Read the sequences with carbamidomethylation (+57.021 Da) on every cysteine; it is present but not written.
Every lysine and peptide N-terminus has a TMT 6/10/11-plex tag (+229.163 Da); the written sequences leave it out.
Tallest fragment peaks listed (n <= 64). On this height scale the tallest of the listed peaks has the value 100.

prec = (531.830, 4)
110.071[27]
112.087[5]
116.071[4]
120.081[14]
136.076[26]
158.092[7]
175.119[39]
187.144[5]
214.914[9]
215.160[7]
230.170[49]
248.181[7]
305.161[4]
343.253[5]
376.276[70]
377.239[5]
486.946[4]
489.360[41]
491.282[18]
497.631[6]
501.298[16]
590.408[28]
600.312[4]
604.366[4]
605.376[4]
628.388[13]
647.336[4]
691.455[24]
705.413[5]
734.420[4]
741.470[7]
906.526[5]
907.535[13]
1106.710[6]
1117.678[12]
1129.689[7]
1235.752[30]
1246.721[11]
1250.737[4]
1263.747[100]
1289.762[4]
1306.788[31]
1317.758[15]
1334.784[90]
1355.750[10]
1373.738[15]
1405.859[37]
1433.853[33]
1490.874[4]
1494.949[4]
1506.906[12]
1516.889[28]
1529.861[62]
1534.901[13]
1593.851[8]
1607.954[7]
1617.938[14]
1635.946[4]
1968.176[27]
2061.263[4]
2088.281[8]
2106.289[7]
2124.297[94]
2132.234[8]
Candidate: RDYLKEAVTTLK
Confidence: 99%
Mods: only the fixed ones; Elemental formula: C88[13C]12H169N20[15N]3O26; Bond coverage: 7 of 11; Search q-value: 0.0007; Protein: Leucine-rich PPR motif-containing protein, mitochondrial (LRPPRC, P42704)
Peak labels: y1 (376.28), y2 (489.36), y3 (590.41), y4 (691.46), b2 (501.30), b6 (1263.75), b7 (1334.78), b8 (1433.85), b9 (1534.90), b10 (1635.95), b3-NH3 (647.34), b5-NH3 (1117.68), b6-NH3 (1246.72), b7-NH3 (1317.76), b9-H2O (1516.89), b10-H2O (1617.94), a6 (1235.75), a7 (1306.79), a8 (1405.86), a9 (1506.91), a10 (1607.95), p (2124.30), imm(R-NH3) (112.09), imm(Y) (136.08), intact tag (230.17)

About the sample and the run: The sample was obtained from Homo sapiens. Digestion protease: trypsin. For these measurements the instrument was Q Exactive HF-X. These are deconvoluted peaks, so an ion of higher charge, the precursor included, can appear at its 1+ m/z.